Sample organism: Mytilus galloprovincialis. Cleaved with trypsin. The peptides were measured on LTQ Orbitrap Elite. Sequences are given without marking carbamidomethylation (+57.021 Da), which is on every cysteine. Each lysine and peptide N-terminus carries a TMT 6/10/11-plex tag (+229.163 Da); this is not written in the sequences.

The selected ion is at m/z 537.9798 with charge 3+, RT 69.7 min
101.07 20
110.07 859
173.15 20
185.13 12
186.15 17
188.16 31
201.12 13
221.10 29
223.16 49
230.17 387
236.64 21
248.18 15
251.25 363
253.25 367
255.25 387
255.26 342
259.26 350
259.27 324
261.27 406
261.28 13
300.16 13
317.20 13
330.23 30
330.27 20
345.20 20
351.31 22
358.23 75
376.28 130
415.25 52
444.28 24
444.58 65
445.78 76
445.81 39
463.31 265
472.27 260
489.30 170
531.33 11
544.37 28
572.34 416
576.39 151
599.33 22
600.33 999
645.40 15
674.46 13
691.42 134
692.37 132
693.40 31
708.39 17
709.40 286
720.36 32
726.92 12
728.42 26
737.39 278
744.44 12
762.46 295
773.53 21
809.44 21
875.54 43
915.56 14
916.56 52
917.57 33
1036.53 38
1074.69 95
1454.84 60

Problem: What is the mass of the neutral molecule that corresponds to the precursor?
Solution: It comes to 1610.918 Da, via (m/z − 1.00728) × 3.

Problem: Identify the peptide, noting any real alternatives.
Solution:
- QGGQHIADISK, 0.99

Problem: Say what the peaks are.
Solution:
m/z 376.28: y1+
m/z 463.31: y2+
m/z 576.39: y3+
m/z 691.42: y4+
m/z 762.46: y5+
m/z 875.54: y6+
m/z 358.23: b1+
m/z 415.25: b2+
m/z 472.27: b3+
m/z 600.33: b4+
m/z 737.39: b5+
m/z 1036.53: b8+
m/z 223.16: y2-H2O++
m/z 744.44: y5-H2O+
m/z 720.36: b5-NH3+
m/z 330.23: a1+
m/z 444.28: a3+
m/z 572.34: a4+
m/z 709.40: a5+
m/z 185.13: IA internal
m/z 201.12: IS internal
m/z 300.16: IAD internal
m/z 101.07: imm Q
m/z 110.07: imm H
m/z 230.17: tag ion

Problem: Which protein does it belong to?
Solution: Vitellogenin (MGAL_10B083961, A0A8B6F3S5), residues 1790 to 1800.

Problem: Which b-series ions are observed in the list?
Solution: b1, b2, b3, b4, b5 and b8.

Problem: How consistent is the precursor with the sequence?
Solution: The mass error is +1.8 ppm, as the calculated m/z is 537.9788.

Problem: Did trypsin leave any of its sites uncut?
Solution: None.